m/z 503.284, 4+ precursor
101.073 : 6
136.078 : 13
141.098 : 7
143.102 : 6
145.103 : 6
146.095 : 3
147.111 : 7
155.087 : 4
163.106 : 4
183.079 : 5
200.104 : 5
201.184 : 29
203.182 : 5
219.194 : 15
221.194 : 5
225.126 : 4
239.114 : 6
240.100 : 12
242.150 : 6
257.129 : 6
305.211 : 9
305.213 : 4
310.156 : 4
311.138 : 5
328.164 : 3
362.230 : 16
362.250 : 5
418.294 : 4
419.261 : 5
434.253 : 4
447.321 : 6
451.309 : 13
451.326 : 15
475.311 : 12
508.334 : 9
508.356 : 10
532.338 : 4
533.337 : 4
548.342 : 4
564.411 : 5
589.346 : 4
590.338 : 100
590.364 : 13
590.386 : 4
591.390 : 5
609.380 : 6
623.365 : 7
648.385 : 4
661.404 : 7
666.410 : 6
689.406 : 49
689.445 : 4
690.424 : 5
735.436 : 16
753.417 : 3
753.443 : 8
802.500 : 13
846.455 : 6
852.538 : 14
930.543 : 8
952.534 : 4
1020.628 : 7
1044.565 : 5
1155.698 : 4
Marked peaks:
| m/z | ion |
|---|---|
| 451.309 | y1 +K(+304.21) |
| 508.334 | y2 +G |
| 609.380 | y3 +T |
| 666.410 | y4 +G |
| 753.443 | y5 +S |
| 952.534 | y7 +AQ |
| 362.230 | b1 +(+304.21)-G |
| 475.311 | b2 +L |
| 590.338 | b3 +D |
| 689.406 | b4 +V |
| 802.500 | b5 +I |
| 930.543 | b6 +Q |
| 648.385 | y4-H2O |
| 735.436 | y5-H2O |
| 447.321 | a2 |
| 305.211 | whole tag |
Peptide: (+304.21)-GLDVIQQAQSGTGK(+304.21) - 0.99
Matched intensity: 47%
Bond coverage: 12 of 13
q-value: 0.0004

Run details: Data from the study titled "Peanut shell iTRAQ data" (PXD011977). The sample material stems from Arachis hypogaea. Recorded for this sample: run type: fraction series; material: shell; extract: high-pH reversed-phase peptide fraction; itraq channels: mixed treatment conditions. The digestion used trypsin. Analysis was carried out on TripleTOF 5600.